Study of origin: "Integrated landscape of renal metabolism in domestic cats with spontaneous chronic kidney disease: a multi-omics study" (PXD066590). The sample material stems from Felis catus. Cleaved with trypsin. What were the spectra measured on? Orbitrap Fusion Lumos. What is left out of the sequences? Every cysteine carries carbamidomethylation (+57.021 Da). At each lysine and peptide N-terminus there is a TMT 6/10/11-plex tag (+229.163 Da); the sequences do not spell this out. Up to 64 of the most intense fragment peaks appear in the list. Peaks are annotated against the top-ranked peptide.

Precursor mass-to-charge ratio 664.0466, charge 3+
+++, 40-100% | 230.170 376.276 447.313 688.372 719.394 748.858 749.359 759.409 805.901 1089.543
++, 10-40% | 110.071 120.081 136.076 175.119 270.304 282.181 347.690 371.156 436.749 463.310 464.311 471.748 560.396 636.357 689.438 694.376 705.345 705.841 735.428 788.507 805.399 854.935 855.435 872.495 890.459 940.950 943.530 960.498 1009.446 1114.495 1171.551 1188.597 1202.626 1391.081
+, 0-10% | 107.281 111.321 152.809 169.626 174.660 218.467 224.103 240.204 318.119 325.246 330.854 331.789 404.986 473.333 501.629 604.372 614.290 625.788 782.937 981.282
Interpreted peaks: 120.081: Imm-F, 230.170: cleaved tag, 371.156: int(PSGE), 376.276: y1, 447.313: y2, 560.396: y3, 604.372: b3, 689.438: y4, 719.394: b4, 788.507: y5, 960.498: b7, 1089.543: b8, 1202.626: b9
Best hit: FQVDPSGEIVELAK
Assignment confidence: 99%
Formula: C85[13C]8H150N18[15N]2O27
Explained intensity: 31%
Cleavages seen: 9 of 13
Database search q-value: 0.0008
Source protein: MYG1 exonuclease (MYG1, A0ABI7Z8Z2)
Residues: 255-268
Taxon: Felis catus
Stretches of unproven order: F1-V3, P5-G7
Likely interfering peptide: TIEDAIAVLSVTEEAADRHPER, charge 4, m/z 663.60; its peaks: 175.119: y1, 688.372: b4, 694.376: y5, 759.409: b5, 872.495: b6, 943.530: b7